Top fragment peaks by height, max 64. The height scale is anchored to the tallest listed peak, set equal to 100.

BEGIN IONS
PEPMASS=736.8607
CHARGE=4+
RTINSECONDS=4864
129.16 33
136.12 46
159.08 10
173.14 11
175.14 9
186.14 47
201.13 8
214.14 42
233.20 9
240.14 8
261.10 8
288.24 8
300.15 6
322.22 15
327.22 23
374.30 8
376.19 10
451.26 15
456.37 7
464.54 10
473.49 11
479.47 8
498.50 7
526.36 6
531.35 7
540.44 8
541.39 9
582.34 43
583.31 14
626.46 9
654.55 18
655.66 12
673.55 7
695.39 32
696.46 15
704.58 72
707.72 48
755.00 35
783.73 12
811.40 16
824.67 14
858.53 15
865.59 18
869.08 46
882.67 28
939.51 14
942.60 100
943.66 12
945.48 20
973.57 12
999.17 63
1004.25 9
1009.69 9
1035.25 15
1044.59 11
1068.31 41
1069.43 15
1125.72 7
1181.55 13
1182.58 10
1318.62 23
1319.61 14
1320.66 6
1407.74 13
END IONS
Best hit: GDGNIRYYEISTEKPYLSYLMEFR (confidence 99%)
Modifications: none | Chemical formula: C134H198N32O41S | Calculated mass: 2943.4113 Da | Error: +0.8 ppm | Explained intensity: 30% | Source protein: Coronin-2B (Coro2b, Q8BH44) | Measured neutral mass: 2943.414 Da
Interpreted peaks:
immonium Y: 136.12
b2: 173.14
y1: 175.14
y2: 322.22
y3: 451.26
y7^2: 473.49
y4: 582.34
y4 isotope: 583.31
y5: 695.39
y5 isotope: 696.46
y6: 858.53
y14^2: 882.67
b8: 939.51
y7: 945.48
b18-18^2: 1035.25
b19^2: 1125.72
b10: 1181.55
b10 isotope: 1182.58
y10: 1318.62
y10 isotope: 1319.61

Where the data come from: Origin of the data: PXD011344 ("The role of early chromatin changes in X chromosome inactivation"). The sample analysed here came from Mus musculus. The sample: strain: TX1072 female embryonic stem cell line or derived clone; material: embryonic stem cell nuclear extract; extract: anti-FLAG immunoprecipitation, on-bead digest. The digest was prepared with trypsin. Measured on Orbitrap Fusion (HCD). Fragment m/z values are accurate only to about 0.5.